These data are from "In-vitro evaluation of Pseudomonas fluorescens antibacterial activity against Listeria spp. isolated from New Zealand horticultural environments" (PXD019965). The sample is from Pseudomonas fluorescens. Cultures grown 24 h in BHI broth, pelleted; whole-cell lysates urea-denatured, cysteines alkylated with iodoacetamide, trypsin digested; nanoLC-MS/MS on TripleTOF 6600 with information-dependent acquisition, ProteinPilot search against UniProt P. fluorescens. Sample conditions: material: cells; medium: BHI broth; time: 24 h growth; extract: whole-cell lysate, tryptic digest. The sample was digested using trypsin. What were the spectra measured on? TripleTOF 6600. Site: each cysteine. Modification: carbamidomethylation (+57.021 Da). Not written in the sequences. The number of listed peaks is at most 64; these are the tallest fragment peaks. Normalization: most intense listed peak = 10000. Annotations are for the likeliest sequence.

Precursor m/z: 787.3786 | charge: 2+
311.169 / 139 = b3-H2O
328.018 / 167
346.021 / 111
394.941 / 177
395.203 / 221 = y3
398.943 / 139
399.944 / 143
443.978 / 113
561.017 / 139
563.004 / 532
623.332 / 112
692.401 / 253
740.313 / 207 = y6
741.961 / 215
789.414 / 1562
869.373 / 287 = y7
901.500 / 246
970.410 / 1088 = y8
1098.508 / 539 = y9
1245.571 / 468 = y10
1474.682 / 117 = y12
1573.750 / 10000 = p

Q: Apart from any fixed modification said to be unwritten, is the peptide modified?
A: No, none to report.

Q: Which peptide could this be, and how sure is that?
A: VTQFKTEETDGYR (prob. 99%)

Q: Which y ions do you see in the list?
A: y3, y6, y7, y8, y9, y10 and y12.